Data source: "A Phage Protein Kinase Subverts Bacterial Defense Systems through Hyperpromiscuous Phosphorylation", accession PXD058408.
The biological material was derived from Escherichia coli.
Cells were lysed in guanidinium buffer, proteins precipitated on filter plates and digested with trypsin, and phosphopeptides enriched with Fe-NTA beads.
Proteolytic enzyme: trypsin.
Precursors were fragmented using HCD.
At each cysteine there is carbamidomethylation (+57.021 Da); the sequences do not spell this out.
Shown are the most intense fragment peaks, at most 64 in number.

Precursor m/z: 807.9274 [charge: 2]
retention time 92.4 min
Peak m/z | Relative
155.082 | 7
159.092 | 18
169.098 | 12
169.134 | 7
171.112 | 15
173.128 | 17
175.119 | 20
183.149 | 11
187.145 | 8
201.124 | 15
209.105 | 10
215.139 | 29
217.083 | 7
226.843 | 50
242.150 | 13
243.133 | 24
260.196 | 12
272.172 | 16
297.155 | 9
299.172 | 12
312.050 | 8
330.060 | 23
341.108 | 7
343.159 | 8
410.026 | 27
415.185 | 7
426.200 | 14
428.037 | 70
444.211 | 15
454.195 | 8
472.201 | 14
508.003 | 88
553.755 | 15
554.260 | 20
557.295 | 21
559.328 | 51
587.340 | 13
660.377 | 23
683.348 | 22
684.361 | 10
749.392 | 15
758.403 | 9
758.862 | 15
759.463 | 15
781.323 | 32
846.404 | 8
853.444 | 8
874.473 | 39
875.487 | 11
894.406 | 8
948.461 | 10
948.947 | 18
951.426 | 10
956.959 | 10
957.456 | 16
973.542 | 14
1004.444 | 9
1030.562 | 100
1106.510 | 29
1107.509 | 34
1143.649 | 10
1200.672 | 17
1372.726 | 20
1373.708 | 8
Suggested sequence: IEGDGIGVDVTPAMLK - confident
PTMs: none
Molecular formula: C70H119N17O24S
Calculated monoisotopic mass: 1613.8335 Da
Error: +4.2 ppm
Matched intensity: 31%
Backbone bonds with an ion: 9 of 15
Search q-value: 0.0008
Organism: Escherichia coli
Interpreted peaks: 260.196 y2 +LK; 559.328 y5 +PAM; 660.377 y6 +T; 874.473 y8 +DV; 973.542 y9 +V; 1030.562 y10 +G; 1143.649 y11 +I; 1200.672 y12 +G; 1372.726 y14 +GD; 243.133 b2 +IE; 415.185 b4 +GD; 472.201 b5 +G; 454.195 b5-H2O; 215.139 a2; 444.211 a5